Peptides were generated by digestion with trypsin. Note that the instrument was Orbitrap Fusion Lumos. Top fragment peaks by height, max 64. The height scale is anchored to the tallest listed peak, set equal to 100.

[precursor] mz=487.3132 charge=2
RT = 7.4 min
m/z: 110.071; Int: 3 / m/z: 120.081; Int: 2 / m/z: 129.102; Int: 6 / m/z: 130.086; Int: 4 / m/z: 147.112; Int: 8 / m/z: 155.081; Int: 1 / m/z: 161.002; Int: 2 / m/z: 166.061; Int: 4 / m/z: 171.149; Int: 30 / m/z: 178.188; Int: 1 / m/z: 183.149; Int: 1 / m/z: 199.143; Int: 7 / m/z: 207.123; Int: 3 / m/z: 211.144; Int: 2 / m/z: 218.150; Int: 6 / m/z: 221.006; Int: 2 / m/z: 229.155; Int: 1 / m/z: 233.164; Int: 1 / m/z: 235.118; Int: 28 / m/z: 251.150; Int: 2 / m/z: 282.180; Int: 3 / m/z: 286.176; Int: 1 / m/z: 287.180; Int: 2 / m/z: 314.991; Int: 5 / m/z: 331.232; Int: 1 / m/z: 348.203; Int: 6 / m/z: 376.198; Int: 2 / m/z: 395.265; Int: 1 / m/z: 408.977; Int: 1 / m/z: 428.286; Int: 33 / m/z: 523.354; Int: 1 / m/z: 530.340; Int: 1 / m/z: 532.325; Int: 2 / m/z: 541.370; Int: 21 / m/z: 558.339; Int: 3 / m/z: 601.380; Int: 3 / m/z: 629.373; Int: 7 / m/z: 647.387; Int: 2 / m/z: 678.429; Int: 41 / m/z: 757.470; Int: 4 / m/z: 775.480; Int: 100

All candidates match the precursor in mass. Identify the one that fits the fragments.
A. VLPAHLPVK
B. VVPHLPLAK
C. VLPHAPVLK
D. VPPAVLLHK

B, that is, VVPHLPLAK. Matches among the b and y ions: 1 for A, 8 for B, 1 for C and 1 for D.

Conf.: 0.99
Assigned peaks: 110.071 is immonium H, 129.102 is y1-H2O, 130.086 is y1-NH3, 147.112 is y1, 171.149 is a2, 183.149 is internal LP-CO, 199.143 is b2, 207.123 is internal PH-CO, 211.144 is internal LP, 218.150 is y2, 235.118 is internal PH, 251.150 is internal HL, 282.180 is internal PLA, 331.232 is y3, 348.203 is internal PHL, 395.265 is internal LPLA, 428.286 is y4, 541.370 is y5, 558.339 is internal PHLPL, 629.373 is internal PHLPLA, 678.429 is y6, 775.480 is y7